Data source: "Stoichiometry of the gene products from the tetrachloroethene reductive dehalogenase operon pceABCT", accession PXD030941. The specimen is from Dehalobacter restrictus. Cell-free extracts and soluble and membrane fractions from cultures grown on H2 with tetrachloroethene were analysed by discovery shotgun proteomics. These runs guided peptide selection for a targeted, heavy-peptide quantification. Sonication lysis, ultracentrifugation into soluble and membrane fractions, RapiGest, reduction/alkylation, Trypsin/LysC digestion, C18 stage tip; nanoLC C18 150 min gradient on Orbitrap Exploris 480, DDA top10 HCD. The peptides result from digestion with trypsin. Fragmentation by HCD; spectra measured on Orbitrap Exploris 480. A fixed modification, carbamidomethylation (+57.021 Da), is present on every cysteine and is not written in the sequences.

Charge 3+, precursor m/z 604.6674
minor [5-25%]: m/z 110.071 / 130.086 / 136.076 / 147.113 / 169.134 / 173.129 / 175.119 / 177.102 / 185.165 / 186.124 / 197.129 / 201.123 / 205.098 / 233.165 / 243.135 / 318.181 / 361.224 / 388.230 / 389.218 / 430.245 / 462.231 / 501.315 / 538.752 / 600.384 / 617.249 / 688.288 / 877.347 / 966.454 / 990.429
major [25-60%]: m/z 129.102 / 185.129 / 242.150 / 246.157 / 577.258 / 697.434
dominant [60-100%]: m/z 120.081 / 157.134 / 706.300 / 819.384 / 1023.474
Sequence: KIEVNIPAGTEDGLSLR
Probability: 0.60
Measured neutral mass: 1810.980 Da
Assigned peaks:
175.12  y1
697.43  b6
Probably co-isolated: DSFFNHEIKPVIVGGR (3+), giving y4 388.23, y5 501.32, y6 600.38, b7 877.35, b8 990.43